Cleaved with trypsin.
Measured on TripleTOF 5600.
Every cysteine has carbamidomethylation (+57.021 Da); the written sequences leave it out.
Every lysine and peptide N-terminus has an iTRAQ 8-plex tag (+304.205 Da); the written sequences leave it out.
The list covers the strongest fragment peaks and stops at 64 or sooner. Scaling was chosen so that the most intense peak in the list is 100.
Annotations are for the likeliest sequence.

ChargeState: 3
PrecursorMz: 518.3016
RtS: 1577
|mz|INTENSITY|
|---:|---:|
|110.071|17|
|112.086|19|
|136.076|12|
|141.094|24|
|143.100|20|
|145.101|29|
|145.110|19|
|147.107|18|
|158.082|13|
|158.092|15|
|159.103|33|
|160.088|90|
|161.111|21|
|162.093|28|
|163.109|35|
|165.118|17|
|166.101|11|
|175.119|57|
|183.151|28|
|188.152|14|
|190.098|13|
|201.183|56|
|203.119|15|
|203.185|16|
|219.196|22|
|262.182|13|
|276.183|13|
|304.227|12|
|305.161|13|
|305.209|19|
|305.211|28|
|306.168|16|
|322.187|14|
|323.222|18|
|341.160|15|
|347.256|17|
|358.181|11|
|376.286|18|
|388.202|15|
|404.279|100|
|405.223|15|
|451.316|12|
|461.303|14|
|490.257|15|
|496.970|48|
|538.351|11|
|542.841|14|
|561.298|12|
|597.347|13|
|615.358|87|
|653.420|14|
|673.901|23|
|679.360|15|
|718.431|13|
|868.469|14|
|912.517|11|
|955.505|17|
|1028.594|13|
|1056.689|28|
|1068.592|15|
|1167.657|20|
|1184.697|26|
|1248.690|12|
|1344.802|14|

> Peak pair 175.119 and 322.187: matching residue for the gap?
A residue mass of 147.068, that of phenylalanine (F), matches the observed gap of 147.068.

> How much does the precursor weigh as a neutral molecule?
1551.883 Da, the result of (m/z minus 1.00728) times 3.

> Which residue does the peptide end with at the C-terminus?
That is arginine (R).

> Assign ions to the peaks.
y(1) at 175.119, y(2) at 322.187, y(5) at 679.360, b(1) at 404.279, b(4) at 718.431, b(7)^2 at 542.841, y(1)-NH3 at 158.092, y(2)-NH3 at 305.161, y(3)-CH4SO at 405.223, y(5)-CH4SO at 615.358, a(1) at 376.286, parent-CH4SO^3 at 496.970, R-NH3 immonium at 112.086, whole tag at 305.211

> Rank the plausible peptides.
VLSNRPIM(ox)FR (confident, 99%)

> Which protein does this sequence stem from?
Ras GTPase-activating protein-binding protein 1 (G3bp1, P97855), residues 392 to 401.

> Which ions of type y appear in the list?
y1, y2 and y5.